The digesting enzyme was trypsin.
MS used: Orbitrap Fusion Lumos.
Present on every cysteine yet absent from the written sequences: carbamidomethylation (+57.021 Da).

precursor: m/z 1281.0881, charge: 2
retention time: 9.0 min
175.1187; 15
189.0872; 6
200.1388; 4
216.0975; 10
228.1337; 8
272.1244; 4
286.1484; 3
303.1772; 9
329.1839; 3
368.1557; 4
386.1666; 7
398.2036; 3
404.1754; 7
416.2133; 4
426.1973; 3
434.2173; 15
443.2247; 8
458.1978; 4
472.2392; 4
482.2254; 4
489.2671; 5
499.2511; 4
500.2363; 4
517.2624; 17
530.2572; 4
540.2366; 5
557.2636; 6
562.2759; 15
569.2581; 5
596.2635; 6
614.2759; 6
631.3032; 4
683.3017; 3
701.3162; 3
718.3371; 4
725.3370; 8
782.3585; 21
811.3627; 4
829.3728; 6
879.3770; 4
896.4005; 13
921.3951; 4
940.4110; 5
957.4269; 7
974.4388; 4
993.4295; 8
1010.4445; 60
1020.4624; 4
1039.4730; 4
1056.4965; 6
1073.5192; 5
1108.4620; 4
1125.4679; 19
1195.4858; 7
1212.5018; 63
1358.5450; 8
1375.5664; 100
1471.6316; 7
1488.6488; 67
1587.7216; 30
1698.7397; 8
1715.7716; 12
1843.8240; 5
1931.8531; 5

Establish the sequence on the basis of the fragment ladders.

Precursor m/z 1281.0881, charge 2+, neutral mass 2560.162 Da.

y series, read from the C-terminus, beginning at water plus a proton (19.018):
y1 175.1187: +156.1009 = R
y2 303.1772: +128.0585 = Q
y3 434.2173: +131.0401 = M
y4 562.2759: +128.0586 = Q
y5 725.3370: +163.0611 = Y
y6 782.3585: +57.0215 = G
y7 896.4005: +114.0420 = N
y8 1010.4445: +114.0440 = N
y9 1125.4679: +115.0234 = D
y10 1212.5018: +87.0339 = S
y11 1375.5664: +163.0646 = Y
y12 1488.6488: +113.0824 = L/I
y13 1587.7216: +99.0728 = V
y14 1715.7716: +128.0500 = Q
y15 1843.8240: +128.0524 = Q
Gap from the last y ion to MH+: 717.34 = a stretch that the mass alone does not identify

The b series is read from the N-terminus and starts from a proton (1.007):
b2 189.0872: +188.0799 = possibly G + M, or S + T
b4 404.1754: +215.0882 = possibly N + T, or Q + S
b5 517.2624: +113.0870 = L/I
b6 631.3032: +114.0408 = N
b7 718.3371: +87.0339 = S
b(n) 1073.5192: +355.1821 = a stretch that the mass alone does not identify

The steps fix (188.0799 Da)(215.0882 Da)LNSQQVLYSDNNGYQMQR, where a mass stands for residues that they leave open. Leu and Ile weigh the same, so both are written L.

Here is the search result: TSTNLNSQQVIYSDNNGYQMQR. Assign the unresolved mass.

188.0799 Da is TS, whose residues add up to 188.080.
215.0882 Da is TN, whose residues add up to 215.091.
Whole peptide: calculated 2560.161 Da, measured 2560.162.

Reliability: 99%
Identified fragments:
  175.12 y1
  189.09 b2
  200.14 internal NL-CO
  216.10 internal TN
  228.13 internal NL
  272.12 b3-H2O
  286.15 y2-NH3
  303.18 y2
  329.18 internal TNL
  386.17 b4-H2O
  404.18 b4
  416.21 internal STNL
  434.22 y3
  443.22 internal TNLN
  458.20 internal NSQQ
  489.27 a5
  499.25 b5-H2O
  500.24 b5-NH3
  517.26 b5
  562.28 y4
  614.28 b6-NH3
  631.30 b6
  718.34 b7
  725.34 y5
  782.36 y6
  829.37 b8-NH3
  879.38 y7-NH3
  896.40 y7
  957.43 b9-NH3
  1010.44 y8
  1056.50 b10-NH3
  1073.52 b10
  1125.47 y9
  1195.49 y10-NH3
  1212.50 y10
  1358.55 y11-NH3
  1375.57 y11
  1471.63 y12-NH3
  1488.65 y12
  1587.72 y13
  1698.74 y14-NH3
  1715.77 y14
  1843.82 y15